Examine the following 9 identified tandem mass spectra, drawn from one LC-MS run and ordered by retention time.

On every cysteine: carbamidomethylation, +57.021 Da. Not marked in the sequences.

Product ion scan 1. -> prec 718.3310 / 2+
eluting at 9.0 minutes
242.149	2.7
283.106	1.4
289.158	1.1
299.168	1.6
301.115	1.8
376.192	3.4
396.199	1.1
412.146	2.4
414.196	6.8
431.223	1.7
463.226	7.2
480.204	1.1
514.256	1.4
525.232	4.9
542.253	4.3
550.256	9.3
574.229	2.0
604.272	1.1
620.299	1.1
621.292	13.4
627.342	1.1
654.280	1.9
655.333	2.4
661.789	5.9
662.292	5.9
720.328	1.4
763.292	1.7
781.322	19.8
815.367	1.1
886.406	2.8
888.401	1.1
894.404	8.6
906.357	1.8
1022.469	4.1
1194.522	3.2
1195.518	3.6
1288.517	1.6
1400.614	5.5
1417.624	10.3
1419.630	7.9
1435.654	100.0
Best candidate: LQGDQLCASSSNR (0.99)
Calculated mass: 1434.6521 Da
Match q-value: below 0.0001
Precursor neutral mass: 1434.647 Da
Residues whose order the peaks leave open: N12-R13
Explained peaks:
1435.654,prec
781.322,y7
621.292,y6
550.256,y5
894.404,y8
463.226,y4
414.196,b4
662.292,y12 2+ isotope
661.789,y12 2+
525.232,b5-NH3
542.253,b5
1022.469,y9
1195.518,y11 isotope
376.192,y3
1194.522,y11
886.406,b8
242.149,b2
655.333,b6
301.115,int(QGD)
299.168,b3
514.256,a5
604.272,y6-NH3
815.367,b7
627.342,a6
289.158,y2

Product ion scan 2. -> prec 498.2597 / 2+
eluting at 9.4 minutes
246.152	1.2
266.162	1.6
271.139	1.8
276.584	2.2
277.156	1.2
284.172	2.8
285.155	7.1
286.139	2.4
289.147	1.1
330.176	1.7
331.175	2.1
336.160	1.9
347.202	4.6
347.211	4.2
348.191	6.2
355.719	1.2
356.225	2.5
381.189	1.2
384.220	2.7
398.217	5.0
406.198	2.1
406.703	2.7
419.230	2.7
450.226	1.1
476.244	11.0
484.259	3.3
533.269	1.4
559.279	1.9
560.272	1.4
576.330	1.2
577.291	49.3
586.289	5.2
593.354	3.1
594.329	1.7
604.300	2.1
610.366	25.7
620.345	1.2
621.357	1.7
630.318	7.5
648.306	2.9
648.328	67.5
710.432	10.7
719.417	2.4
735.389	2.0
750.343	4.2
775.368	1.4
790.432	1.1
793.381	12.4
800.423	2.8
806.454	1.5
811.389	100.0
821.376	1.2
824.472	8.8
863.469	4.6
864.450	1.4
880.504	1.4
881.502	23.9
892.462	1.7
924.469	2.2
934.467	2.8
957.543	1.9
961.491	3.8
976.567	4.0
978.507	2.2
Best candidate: AIYATETAR (0.99)
Calculated mass: 994.5084 Da
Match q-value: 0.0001
Precursor neutral mass: 994.505 Da
Residues whose order the peaks leave open: A8-R9
Explained peaks:
811.389,y7
648.328,y6
577.291,y5
793.381,y7-H2O
476.244,y4
630.318,y6-H2O
348.191,b3
347.202,y3
419.230,b4
924.469,y8
406.198,y7 2+
559.279,y5-H2O
330.176,b3-H2O
560.272,y5-NH3
246.152,y2
289.147,y5 2+

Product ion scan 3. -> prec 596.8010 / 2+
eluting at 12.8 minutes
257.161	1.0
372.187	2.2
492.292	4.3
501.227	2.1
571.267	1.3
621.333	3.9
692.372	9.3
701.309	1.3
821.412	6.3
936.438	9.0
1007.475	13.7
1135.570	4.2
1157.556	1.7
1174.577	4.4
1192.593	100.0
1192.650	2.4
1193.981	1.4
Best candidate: GKADEAEGLFR (0.99)
Calculated mass: 1191.5884 Da
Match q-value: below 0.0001
Precursor neutral mass: 1191.587 Da
Residues whose order the peaks leave open: G8-R11
Explained peaks:
1192.593,prec
1007.475,y9
692.372,y6
936.438,y8
821.412,y7
492.292,y4
1135.570,y10
621.333,y5
372.187,b4
501.227,b5
701.309,b7
257.161,b3

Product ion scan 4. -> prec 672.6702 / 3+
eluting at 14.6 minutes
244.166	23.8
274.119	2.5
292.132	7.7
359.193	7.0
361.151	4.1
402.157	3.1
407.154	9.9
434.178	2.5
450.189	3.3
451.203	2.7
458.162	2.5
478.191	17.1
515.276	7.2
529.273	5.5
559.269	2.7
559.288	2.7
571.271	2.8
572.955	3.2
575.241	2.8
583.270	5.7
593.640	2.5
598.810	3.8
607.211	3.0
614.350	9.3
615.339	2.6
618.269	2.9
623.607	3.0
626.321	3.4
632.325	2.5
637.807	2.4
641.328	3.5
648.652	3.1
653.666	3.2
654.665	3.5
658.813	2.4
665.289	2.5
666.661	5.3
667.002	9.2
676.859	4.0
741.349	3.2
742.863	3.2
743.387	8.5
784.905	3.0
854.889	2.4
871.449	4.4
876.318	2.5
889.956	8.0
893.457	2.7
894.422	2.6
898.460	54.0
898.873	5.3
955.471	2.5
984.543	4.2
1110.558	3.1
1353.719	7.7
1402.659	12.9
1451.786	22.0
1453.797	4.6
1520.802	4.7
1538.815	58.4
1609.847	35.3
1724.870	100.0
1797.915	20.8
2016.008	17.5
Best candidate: GYADASVRPDIQEVGVDPK (0.99)
Calculated mass: 2014.9960 Da
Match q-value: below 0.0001
Precursor neutral mass: 2014.989 Da
Residues whose order the peaks leave open: P9-D10, G15-V16, P18-K19
Explained peaks:
1724.870,y16
1538.815,y14
898.460,y17 2+
1609.847,y15
244.166,y2
1451.786,y13
2016.008,prec
478.191,b5
1402.659,b13
407.154,b4
614.350,y6
667.002,prec-NH3 3+
743.387,y7
889.956,y17-NH3 2+
292.132,b3
515.276,y5
359.193,y3
583.270,int(PDIQE)
666.661,prec-H2O 3+
1520.802,y14-H2O
871.449,y8
984.543,y9
676.859,y12 2+
598.810,y11 2+
653.666,y18 3+
742.863,b14-NH3 2+
274.119,b3-H2O

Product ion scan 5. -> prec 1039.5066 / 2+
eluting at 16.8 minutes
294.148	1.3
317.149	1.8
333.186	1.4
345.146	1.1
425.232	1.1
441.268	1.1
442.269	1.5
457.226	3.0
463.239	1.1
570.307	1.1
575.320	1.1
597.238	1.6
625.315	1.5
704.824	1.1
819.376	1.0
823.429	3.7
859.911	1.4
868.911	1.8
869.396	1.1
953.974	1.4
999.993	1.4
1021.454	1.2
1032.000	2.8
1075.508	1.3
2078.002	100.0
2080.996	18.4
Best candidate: ILDVETSTDGSHFTLEGTR (0.90)
Calculated mass: 2076.9964 Da
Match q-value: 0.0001
Precursor neutral mass: 2076.999 Da
Residues whose order the peaks leave open: I1-D3, T6-H12, F13-T14, L15-E16, G17-R19
Explained peaks:
2078.002,prec
823.429,y7
868.911,y16 2+
859.911,y16-H2O 2+
333.186,y3
575.320,y5
441.268,b4
570.307,b5
819.376,y15 2+

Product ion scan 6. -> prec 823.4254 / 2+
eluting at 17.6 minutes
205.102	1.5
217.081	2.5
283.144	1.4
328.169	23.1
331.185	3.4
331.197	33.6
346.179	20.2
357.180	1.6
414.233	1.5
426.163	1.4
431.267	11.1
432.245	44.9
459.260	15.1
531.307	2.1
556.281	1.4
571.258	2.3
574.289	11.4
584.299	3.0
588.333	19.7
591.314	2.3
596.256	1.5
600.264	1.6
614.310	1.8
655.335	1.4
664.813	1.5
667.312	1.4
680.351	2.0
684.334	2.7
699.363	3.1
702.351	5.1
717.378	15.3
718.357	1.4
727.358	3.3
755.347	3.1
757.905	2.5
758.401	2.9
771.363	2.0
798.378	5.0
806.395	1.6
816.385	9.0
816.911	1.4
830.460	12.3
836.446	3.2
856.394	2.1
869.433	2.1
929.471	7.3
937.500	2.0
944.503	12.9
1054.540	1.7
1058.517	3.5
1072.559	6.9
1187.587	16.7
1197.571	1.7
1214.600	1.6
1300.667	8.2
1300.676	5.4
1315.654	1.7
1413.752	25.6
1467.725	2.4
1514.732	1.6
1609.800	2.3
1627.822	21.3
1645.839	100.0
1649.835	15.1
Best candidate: MTLIDQNIEGVTPSK (0.99)
Calculated mass: 1644.8393 Da
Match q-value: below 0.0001
Precursor neutral mass: 1644.836 Da
Residues whose order the peaks leave open: P13-K15
Explained peaks:
1645.839,prec
432.245,y4
331.197,y3
1413.752,y13
328.169,b3-H2O
346.179,b3
588.333,y6
1187.587,y11
717.378,y7
459.260,b4
944.503,y9
830.460,y8
574.289,b5
431.267,a4
816.385,b7
929.471,b8
1072.559,y10
1300.676,y12
702.351,b6
798.378,b7-H2O
1058.517,b9
699.363,y7-H2O
758.401,y14 2+ isotope
684.334,b6-H2O
757.905,y14 2+
531.307,y5
1315.654,b12
1197.571,b11-NH3
1214.600,b11
205.102,a2
414.233,y4-H2O
556.281,b5-H2O

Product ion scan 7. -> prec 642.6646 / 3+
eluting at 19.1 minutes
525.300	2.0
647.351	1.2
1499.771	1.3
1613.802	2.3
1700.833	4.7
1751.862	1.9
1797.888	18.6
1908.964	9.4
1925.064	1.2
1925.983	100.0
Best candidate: KPSNYATDVFRPLFDR (0.90)
Calculated mass: 1924.9795 Da
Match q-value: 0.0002
Precursor neutral mass: 1924.972 Da
Residues whose order the peaks leave open: Y5-D8, V9-R11, P12-D15
Explained peaks:
1925.983,prec
1797.888,y15
1700.833,y14
1613.802,y13
525.300,y8 2+
1751.862,b15
1499.771,y12
647.351,y5

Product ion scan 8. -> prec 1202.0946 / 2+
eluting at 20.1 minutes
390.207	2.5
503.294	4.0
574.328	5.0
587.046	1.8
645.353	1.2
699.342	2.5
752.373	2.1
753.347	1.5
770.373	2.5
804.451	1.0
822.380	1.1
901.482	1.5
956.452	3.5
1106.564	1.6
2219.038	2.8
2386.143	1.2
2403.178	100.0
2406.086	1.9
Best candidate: LAGNGTNAAWNEVGFANAAAIGSAR (0.90)
Calculated mass: 2402.1727 Da
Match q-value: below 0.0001
Precursor neutral mass: 2402.175 Da
Residues whose order the peaks leave open: L1-A2, G3-A8, N11-F15, A16-A18, G22-R25
Explained peaks:
2403.178,prec
574.328,y6
503.294,y5
956.452,b10
2219.038,y23
770.373,b9
699.342,b8
390.207,y4
752.373,b9-H2O
753.347,b9-NH3
901.482,y10
645.353,y7

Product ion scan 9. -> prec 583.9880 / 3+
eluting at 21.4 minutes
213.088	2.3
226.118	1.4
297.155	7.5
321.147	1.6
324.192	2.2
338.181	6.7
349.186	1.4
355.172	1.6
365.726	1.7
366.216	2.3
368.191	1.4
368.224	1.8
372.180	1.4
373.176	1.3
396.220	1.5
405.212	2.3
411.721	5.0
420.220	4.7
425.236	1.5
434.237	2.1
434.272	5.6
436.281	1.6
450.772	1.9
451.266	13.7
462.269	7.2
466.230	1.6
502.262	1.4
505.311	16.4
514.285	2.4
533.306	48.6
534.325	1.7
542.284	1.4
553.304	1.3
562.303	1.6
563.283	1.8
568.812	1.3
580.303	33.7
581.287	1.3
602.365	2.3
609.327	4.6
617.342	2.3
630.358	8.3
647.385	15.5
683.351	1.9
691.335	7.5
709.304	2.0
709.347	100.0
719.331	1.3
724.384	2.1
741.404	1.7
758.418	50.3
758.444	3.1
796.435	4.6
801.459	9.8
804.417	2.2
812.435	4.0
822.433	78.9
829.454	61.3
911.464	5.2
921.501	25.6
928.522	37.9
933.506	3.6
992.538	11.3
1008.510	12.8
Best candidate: KGYIAPQAVIEELYR (0.99)
Calculated mass: 1748.9461 Da
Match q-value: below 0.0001
Precursor neutral mass: 1748.942 Da
Residues whose order the peaks leave open: K1-Y3, Y14-R15
Explained peaks:
709.347,y5
822.433,y6
829.454,b8
758.418,b7
533.306,b5
928.522,b9
580.303,y4
921.501,y7
505.311,a5
451.266,y3
992.538,y8
801.459,a8
630.358,b6
297.155,int(APQ)
691.335,y5-H2O
462.269,b4
338.181,y2
434.272,a4
411.721,y6 2+
609.327,y10 2+
812.435,b8-NH3
405.212,int(GYIA)
602.365,a6
804.417,y6-H2O
434.237,y3-NH3
563.283,y4-NH3
396.220,int(PQAV)
349.186,b3
226.118,int(PQ)
368.191,int(APQA)

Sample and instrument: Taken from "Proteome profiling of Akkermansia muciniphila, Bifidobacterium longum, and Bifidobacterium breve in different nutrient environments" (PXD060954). The biological material was derived from Akkermansia muciniphila ATCC BAA-835. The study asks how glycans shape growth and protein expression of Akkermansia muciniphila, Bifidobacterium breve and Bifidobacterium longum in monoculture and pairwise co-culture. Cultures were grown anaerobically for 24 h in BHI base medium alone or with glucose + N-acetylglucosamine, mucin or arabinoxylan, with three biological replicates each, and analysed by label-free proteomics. Cell pellets lysed in 8 M urea, reduced, FASP alkylation and trypsin digestion, C18 ZipTip desalting; nanoElute C18 (25 cm Aurora) separation on a timsTOF Pro in positive DDA-PASEF mode; spectral counting (NSAF) quantification. Conditions of this sample: strain: ATCC BAA-835; treatment: monoculture; medium: BHI base medium; material: cell pellet; time: 24 h. Cleaved with trypsin. Measured on timsTOF Pro.